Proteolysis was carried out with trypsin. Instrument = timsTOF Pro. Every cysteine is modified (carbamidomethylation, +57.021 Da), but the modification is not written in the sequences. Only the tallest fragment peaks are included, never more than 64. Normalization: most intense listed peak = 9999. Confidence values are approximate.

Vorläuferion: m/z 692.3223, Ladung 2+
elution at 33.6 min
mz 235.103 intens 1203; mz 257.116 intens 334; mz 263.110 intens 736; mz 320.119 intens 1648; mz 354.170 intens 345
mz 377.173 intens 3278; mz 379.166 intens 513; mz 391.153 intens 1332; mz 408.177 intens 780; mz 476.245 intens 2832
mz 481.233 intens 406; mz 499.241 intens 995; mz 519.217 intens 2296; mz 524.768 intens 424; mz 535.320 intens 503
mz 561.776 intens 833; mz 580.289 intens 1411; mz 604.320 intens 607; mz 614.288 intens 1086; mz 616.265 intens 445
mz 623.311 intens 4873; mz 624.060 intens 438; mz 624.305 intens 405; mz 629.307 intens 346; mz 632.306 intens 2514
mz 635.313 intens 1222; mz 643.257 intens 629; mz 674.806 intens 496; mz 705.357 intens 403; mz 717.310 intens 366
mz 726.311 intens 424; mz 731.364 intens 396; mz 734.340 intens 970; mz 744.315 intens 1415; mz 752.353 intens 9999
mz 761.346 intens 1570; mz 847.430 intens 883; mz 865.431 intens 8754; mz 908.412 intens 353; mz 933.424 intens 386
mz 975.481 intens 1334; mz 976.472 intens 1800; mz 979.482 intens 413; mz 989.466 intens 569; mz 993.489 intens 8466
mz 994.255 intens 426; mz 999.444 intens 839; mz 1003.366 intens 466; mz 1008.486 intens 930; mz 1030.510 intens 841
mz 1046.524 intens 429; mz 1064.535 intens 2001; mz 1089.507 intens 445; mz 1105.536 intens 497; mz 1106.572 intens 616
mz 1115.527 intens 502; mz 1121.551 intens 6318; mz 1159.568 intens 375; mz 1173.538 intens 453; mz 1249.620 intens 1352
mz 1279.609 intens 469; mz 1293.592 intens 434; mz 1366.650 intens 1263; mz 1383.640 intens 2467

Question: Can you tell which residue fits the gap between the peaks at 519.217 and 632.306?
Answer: Subtraction gives 113.089, which matches the residue mass of leucine or isoleucine (L/I) (113.084).

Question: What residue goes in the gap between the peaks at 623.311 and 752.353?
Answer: A gap of 129.042 fits glutamate (E), residue mass 129.043.

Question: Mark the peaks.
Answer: 377.173 [y3 +SDR] | 476.245 [y4 +V] | 623.311 [y5 +F] | 752.353 [y6 +E] | 865.431 [y7 +L] | 993.489 [y8 +Q] | 1064.535 [y9 +A] | 1121.551 [y10 +G] | 320.119 [b3 +DFG] | 391.153 [b4 +A] | 519.217 [b5 +Q] | 632.306 [b6 +L] | 761.346 [b7 +E] | 908.412 [b8 +F] | 734.340 [y6-H2O] | 847.430 [y7-H2O] | 975.481 [y8-H2O] | 976.472 [y8-NH3] | 1046.524 [y9-H2O] | 614.288 [b6-H2O] | 744.315 [b7-NH3] | 989.466 [b9-H2O] | 235.103 [a2] | 1383.640 [p]

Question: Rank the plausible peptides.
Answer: DFGAQLEFVSDR (very strong)

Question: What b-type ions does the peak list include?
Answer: b3, b4, b5, b6, b7 and b8.